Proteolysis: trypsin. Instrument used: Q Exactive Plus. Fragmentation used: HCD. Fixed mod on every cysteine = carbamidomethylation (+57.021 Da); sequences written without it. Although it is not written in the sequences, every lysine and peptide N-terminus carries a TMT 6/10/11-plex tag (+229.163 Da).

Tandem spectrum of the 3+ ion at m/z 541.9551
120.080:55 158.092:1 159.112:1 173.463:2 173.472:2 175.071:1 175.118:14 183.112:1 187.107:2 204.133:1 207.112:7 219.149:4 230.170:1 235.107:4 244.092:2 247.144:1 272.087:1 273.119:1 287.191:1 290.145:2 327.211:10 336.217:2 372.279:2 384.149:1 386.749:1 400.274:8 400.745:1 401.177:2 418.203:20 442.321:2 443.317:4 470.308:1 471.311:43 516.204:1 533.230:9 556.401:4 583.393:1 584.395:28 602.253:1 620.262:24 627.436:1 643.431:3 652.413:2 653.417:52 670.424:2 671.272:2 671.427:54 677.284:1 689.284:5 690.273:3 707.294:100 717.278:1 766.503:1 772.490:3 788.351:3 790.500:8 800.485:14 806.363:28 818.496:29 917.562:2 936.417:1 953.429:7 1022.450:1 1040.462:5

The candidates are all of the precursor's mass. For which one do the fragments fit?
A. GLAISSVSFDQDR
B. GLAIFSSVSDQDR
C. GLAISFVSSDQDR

C

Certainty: very high, 99%
Fragment annotation: 120.08: Imm-F, 158.09: y1-NH3, 159.11: int VS-CO, 175.07: int SS, 175.12: y1, 187.11: int VS, 207.11: int SF-CO, 219.15: int FV-CO, 230.17: cleaved tag, 235.11: int SF, 244.09: int DQ, 247.14: int FV, 273.12: y2-NH3, 287.19: b1, 290.15: y2, 372.28: a2, 400.27: b2, 401.18: y3-NH3, 418.20: y3, 443.32: a3, 471.31: b3, 516.20: y4-NH3, 533.23: y4, 556.40: a4, 584.40: b4, 602.25: y5-H2O, 620.26: y5, 643.43: a5, 653.42: b5-H2O, 671.43: b5, 689.28: y6-H2O, 690.27: y6-NH3, 707.29: y6, 788.35: y7-H2O, 790.50: a6, 800.49: b6-H2O, 806.36: y7, 818.50: b6, 917.56: b7, 953.43: y8, 1022.45: y9-H2O, 1040.46: y9